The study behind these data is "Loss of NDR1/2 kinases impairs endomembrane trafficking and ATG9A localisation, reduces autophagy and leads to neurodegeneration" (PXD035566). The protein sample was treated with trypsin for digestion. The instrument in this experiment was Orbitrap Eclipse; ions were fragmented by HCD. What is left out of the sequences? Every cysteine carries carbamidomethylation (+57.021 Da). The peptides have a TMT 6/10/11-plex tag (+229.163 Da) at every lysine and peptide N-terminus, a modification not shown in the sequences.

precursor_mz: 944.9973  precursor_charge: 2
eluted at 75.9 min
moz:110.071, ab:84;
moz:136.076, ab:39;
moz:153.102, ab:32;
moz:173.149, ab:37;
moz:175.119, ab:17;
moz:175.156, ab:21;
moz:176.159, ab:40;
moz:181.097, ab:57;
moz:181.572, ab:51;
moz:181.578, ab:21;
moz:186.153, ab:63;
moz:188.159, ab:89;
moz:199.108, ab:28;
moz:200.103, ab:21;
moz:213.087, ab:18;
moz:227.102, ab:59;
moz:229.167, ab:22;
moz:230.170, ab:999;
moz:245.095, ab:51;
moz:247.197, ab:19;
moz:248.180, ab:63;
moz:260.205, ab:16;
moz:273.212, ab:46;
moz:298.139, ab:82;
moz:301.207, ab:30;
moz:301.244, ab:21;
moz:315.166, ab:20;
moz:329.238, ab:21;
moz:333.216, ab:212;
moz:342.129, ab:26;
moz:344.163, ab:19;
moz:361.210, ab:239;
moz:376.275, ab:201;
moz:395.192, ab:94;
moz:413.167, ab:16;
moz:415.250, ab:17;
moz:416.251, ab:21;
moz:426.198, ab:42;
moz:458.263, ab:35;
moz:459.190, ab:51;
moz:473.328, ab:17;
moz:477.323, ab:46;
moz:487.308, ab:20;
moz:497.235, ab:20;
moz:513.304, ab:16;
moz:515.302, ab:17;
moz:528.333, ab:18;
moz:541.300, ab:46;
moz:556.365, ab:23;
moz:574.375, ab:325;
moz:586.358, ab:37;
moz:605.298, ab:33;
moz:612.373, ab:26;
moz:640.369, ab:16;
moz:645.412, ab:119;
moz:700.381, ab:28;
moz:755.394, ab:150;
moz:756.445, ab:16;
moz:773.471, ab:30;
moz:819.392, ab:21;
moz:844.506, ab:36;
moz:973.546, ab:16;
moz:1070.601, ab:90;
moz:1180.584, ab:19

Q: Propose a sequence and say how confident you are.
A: MPM[Oxidation]VDPEAQAPTK
Reliability: firm

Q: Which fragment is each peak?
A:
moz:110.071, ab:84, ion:n/a;
moz:136.076, ab:39, ion:n/a;
moz:153.102, ab:32, ion:n/a;
moz:173.149, ab:37, ion:n/a;
moz:175.119, ab:17, ion:n/a;
moz:175.156, ab:21, ion:n/a;
moz:176.159, ab:40, ion:n/a;
moz:181.097, ab:57, ion:n/a;
moz:181.572, ab:51, ion:n/a;
moz:181.578, ab:21, ion:n/a;
moz:186.153, ab:63, ion:n/a;
moz:188.159, ab:89, ion:n/a;
moz:199.108, ab:28, ion:n/a;
moz:200.103, ab:21, ion:n/a;
moz:213.087, ab:18, ion:n/a;
moz:227.102, ab:59, ion:n/a;
moz:229.167, ab:22, ion:n/a;
moz:230.170, ab:999, ion:whole tag;
moz:245.095, ab:51, ion:n/a;
moz:247.197, ab:19, ion:n/a;
moz:248.180, ab:63, ion:n/a;
moz:260.205, ab:16, ion:n/a;
moz:273.212, ab:46, ion:n/a;
moz:298.139, ab:82, ion:internal-PEA;
moz:301.207, ab:30, ion:n/a;
moz:301.244, ab:21, ion:n/a;
moz:315.166, ab:20, ion:n/a;
moz:329.238, ab:21, ion:n/a;
moz:333.216, ab:212, ion:a1;
moz:342.129, ab:26, ion:internal-DPE;
moz:344.163, ab:19, ion:internal-PM[Oxidation]V;
moz:361.210, ab:239, ion:b1;
moz:376.275, ab:201, ion:y1;
moz:395.192, ab:94, ion:n/a;
moz:413.167, ab:16, ion:internal-DPEA;
moz:415.250, ab:17, ion:n/a;
moz:416.251, ab:21, ion:n/a;
moz:426.198, ab:42, ion:internal-PEAQ;
moz:458.263, ab:35, ion:b2;
moz:459.190, ab:51, ion:internal-PM[Oxidation]VD;
moz:473.328, ab:17, ion:n/a;
moz:477.323, ab:46, ion:y2;
moz:487.308, ab:20, ion:n/a;
moz:497.235, ab:20, ion:internal-PEAQA;
moz:513.304, ab:16, ion:n/a;
moz:515.302, ab:17, ion:n/a;
moz:528.333, ab:18, ion:n/a;
moz:541.300, ab:46, ion:b3-64;
moz:556.365, ab:23, ion:y3-18;
moz:574.375, ab:325, ion:y3;
moz:586.358, ab:37, ion:n/a;
moz:605.298, ab:33, ion:b3;
moz:612.373, ab:26, ion:n/a;
moz:640.369, ab:16, ion:b4-64;
moz:645.412, ab:119, ion:y4;
moz:700.381, ab:28, ion:n/a;
moz:755.394, ab:150, ion:b5-64;
moz:756.445, ab:16, ion:y5-17;
moz:773.471, ab:30, ion:y5;
moz:819.392, ab:21, ion:b5;
moz:844.506, ab:36, ion:y6;
moz:973.546, ab:16, ion:y7;
moz:1070.601, ab:90, ion:y8;
moz:1180.584, ab:19, ion:b9-64

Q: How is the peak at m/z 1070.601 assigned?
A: Ion: y8. m/z: 1070.601. Corresponds to the last 8 residues (PEAQAPTK), charge 1+.